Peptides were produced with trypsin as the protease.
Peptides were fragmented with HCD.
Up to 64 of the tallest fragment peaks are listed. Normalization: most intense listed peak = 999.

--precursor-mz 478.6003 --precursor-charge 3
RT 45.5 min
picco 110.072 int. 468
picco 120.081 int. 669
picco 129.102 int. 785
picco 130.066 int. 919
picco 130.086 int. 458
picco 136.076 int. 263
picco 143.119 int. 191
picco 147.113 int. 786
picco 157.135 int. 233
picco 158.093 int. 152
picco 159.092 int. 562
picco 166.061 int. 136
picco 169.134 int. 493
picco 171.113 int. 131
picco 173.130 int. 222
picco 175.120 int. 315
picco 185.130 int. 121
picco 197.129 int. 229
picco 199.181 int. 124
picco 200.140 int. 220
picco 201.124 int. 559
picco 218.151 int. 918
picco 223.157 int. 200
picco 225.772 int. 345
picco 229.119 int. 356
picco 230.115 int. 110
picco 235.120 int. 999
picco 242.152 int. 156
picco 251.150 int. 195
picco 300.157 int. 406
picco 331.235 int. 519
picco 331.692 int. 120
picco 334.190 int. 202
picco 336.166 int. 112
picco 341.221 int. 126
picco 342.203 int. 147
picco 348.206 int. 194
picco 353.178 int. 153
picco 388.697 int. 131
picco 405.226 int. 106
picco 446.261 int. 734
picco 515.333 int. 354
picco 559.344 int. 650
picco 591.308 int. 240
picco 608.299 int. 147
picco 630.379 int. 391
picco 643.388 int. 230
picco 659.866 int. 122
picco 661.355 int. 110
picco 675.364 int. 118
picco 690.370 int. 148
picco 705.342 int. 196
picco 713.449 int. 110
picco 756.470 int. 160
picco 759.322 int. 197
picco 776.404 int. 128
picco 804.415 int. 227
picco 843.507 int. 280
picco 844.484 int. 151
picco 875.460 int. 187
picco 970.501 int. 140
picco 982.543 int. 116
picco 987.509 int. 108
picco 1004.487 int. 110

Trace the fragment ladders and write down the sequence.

At charge 3+, a precursor m/z of 478.6003 gives a neutral mass of 1432.779 Da.

Stepping through the y ions from the C-terminus, beginning from water plus a proton (19.018):
y1 147.113: +128.095 = K
y2 218.151: +71.038 = A
y3 331.235: +113.084 = L/I
y4 446.261: +115.026 = D
y5 559.344: +113.083 = L/I
y6 630.379: +71.035 = A
y ion 987.509: +357.130 = a gap (residues unknown)
The gap from the last y ion to the whole peptide (MH+) is 446.28, which corresponds to a gap (residues unknown)

b-ion ladder, read starting at the N-terminus, from a single proton (1.007):
b2 197.129: +196.122 = perhaps P + V (order unknown)
b3 334.190: +137.061 = H
b ion 690.370: +356.180 = a gap (residues unknown)
b ion 804.415: +114.045 = N
b ion 875.460: +71.045 = A

Between the cleavages of b 334.190 and y 987.509, by the precursor mass: 113.09 = L/I
Between the cleavages of b 690.370 and y 987.509, by the precursor mass: 243.09 = perhaps D + Q, or E + N, or G + W (order unknown)

Reading, N- to C-terminus: (196.122 Da)HL(243.09 Da)NALDLAK (unresolved stretches are given as masses). I and L are not distinguished.

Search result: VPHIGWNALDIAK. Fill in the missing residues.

VP accounts for the 196.122 gap (calc. 196.121).
GW accounts for the 243.09 gap (calc. 243.101).
Peptide mass: 1432.783 Da (calculated).

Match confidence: confident
Fragment ions: y1 +K at 147.113; y2 +A at 218.151; y3 +I at 331.235; y4 +D at 446.261; y5 +L at 559.344; y6 +A at 630.379; y9 +GWN at 987.509; b2 +VP at 197.129; b3 +H at 334.190; b6 +IGW at 690.370; b7 +N at 804.415; b8 +A at 875.460; y1-H2O at 129.102; y1-NH3 at 130.086; y2-H2O at 200.140; y2-NH3 at 201.124; y9-NH3 at 970.501; a2 at 169.134; internal-IG-CO at 143.119; internal-AL-CO at 157.135; internal-IG at 171.113; internal-AL at 185.130; internal-HI-CO at 223.157; internal-LD at 229.119; internal-PH at 235.120; internal-HI at 251.150; internal-ALD at 300.157; internal-LDI at 342.203; internal-PHI at 348.206; internal-PHIG at 405.226; internal-PHIGW at 591.308; imm(H) at 110.072; imm(W) at 159.092